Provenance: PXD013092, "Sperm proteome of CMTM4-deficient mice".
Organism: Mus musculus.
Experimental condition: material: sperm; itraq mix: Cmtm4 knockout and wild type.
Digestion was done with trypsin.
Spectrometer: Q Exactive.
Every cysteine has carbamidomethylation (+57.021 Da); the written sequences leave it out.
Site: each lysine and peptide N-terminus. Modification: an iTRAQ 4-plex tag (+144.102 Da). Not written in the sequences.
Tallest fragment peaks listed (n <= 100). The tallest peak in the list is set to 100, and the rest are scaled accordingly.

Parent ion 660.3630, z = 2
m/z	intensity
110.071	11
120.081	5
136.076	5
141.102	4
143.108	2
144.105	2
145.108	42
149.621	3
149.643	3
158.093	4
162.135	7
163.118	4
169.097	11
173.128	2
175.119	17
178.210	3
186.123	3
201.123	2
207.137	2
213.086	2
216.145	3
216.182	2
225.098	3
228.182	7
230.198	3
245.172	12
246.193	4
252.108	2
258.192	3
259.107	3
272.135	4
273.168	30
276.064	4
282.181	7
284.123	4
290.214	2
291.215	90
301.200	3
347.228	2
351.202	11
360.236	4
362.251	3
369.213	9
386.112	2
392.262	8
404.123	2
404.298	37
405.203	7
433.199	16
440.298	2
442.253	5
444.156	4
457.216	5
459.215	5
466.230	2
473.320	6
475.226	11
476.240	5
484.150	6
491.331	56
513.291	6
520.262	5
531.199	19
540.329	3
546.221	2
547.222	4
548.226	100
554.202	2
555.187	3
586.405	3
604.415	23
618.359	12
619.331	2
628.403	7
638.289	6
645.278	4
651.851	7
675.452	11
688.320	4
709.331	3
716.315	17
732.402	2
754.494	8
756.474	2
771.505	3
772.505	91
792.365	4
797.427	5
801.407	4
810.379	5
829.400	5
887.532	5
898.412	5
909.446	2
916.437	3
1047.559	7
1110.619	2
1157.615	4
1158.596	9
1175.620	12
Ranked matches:
#1 QCDPALSLK [0.99]
Modifications: only the fixed ones | Calculated mass: 1318.7159 Da | Error: -3.3 ppm | Matched intensity: 69% | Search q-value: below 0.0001 | Protein: Dynein axonemal intermediate chain 2 (Dnai2, A2AC93) | Organism: Mus musculus
Fragment matches:
141.102 internal-PA-CO
145.108 whole tag
169.097 internal-PA
173.128 internal-LS-CO
201.123 internal-LS
213.086 internal-DP
245.172 a1
273.168 b1
276.064 internal-CD
282.181 internal-PAL
284.123 internal-DPA
291.215 y1
369.213 internal-PALS
404.298 y2
405.203 a2
433.199 b2
444.156 internal-CDPA
473.320 y3-H2O
491.331 y3
531.199 b3-NH3
548.226 b3
586.405 y4-H2O
604.415 y4
645.278 b4
651.851 prec-NH3++
675.452 y5
688.320 a5
716.315 b5
754.494 y6-H2O
772.505 y6
801.407 a6
829.400 b6
887.532 y7
916.437 b7
1047.559 y8